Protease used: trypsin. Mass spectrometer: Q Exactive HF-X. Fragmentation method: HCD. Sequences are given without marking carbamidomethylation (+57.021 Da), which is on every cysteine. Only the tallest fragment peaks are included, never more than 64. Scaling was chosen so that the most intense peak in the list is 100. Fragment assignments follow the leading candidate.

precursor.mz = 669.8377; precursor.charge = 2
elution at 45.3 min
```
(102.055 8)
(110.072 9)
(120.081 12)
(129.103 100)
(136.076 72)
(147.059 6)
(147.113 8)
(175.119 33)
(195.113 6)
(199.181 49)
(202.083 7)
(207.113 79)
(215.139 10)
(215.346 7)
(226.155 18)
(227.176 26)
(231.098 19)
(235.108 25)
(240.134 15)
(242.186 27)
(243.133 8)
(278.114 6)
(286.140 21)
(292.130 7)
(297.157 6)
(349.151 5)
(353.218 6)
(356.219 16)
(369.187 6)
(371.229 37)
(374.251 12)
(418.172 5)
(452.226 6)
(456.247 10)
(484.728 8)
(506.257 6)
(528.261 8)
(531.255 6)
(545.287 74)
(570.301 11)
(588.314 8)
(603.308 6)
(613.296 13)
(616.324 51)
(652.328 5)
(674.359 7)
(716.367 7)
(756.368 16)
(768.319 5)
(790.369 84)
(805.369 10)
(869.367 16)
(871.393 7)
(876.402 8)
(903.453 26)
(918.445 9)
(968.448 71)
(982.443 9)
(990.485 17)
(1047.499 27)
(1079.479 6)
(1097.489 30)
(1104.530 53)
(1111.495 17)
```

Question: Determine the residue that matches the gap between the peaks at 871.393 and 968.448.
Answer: It works out to 97.055, which fits proline (P) (residue mass 97.053).

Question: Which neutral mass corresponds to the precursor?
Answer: Multiplying (m/z − 1.00728) by 2 gives a neutral mass of 1337.661 Da.

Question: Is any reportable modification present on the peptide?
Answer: None.

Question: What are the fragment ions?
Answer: 102.06 is imm E, 120.08 is imm F, 175.12 is y1, 242.19 is b2, 353.22 is b3-H2O, 371.23 is b3, 484.73 is y8++, 570.30 is y4, 613.30 is y10++, 756.37 is y6, 871.39 is y7, 968.45 is y8, 1079.48 is y9-H2O, 1097.49 is y9

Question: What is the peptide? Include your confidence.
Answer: IKEPDGEFFTR (prob. 99%)

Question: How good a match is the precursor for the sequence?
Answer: Calculated m/z: 669.8381; error: -0.5 ppm.

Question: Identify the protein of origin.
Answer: Violaxanthin de-epoxidase, chloroplast (VDE, D7FY70), residues 193 to 203.

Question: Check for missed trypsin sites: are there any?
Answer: Number missed: 1, directly after K2.

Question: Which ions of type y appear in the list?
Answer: y1, y4, y6, y7, y8, y9 and y10.